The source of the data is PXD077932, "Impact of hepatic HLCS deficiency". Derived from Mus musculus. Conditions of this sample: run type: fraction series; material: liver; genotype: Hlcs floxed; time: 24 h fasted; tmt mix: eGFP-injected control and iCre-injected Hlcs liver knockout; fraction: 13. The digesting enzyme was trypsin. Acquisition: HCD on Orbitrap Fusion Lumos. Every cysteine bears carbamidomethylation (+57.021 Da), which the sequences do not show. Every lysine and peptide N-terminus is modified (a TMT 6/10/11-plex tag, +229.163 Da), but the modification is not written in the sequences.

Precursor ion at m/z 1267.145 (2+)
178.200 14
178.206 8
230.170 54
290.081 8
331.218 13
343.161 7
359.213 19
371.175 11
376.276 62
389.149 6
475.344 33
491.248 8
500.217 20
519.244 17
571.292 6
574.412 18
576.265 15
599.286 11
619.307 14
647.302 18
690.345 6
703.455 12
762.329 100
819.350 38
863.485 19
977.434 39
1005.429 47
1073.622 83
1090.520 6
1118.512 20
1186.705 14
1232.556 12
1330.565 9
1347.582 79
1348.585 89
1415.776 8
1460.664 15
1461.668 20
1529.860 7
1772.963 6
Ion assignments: 376.276 is y1 +K, 475.344 is y2 +V, 574.412 is y3 +V, 703.455 is y4 +E, 863.485 is y5 +C, 1073.622 is y7 +PL, 1186.705 is y8 +I, 1415.776 is y10 +ND, 359.213 is b1 +E, 519.244 is b2 +C, 576.265 is b3 +G, 647.302 is b4 +A, 762.329 is b5 +D, 819.350 is b6 +G, 1005.429 is b7 +W, 1118.512 is b8 +I, 1232.556 is b9 +N, 1347.582 is b10 +D, 1460.664 is b11 +I, 1330.565 is b10-NH3, 331.218 is a1, 491.248 is a2, 619.307 is a4, 977.434 is a7, 1090.520 is a8, 290.081 is int CE, 343.161 is int IND, 371.175 is int PLC, 389.149 is int CEV, 500.217 is int PLCE, 599.286 is int PLCEV, 230.170 is intact tag, 1348.585 is b10 iso1, 1461.668 is b11 iso1
Peptide: ECGADGWINDIPLCEVVK
ID confidence: confident
Chemical formula: C105[13C]8H179N25[15N]2O34S2; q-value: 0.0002; Organism: Mus musculus; Precursor neutral mass: 2532.275 Da; Residues whose order the peaks leave open: P12-L13